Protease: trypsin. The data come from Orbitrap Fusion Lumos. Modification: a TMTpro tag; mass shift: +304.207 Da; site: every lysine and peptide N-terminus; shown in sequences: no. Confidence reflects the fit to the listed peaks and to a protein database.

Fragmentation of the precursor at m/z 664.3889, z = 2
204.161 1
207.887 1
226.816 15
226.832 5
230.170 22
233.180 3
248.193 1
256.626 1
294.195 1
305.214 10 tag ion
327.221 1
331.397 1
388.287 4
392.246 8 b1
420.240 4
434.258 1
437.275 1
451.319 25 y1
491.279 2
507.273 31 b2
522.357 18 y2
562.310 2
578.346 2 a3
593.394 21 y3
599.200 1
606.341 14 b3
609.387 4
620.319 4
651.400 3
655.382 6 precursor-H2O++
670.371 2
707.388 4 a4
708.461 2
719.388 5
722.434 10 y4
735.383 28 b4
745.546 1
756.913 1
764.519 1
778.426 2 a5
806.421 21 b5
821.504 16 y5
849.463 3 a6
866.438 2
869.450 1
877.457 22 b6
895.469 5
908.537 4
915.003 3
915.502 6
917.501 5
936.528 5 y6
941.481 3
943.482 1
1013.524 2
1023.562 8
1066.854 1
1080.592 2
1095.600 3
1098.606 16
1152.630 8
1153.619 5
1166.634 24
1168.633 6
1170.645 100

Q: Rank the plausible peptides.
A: SDVQ[Deamidated]AAK
Estimated probability: 99%

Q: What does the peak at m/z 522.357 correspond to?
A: The annotation at m/z 522.357 is y2, which stands for the last 2 residues (AK), charge 1+.

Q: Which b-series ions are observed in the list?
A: b1, b2, b3, b4, b5 and b6.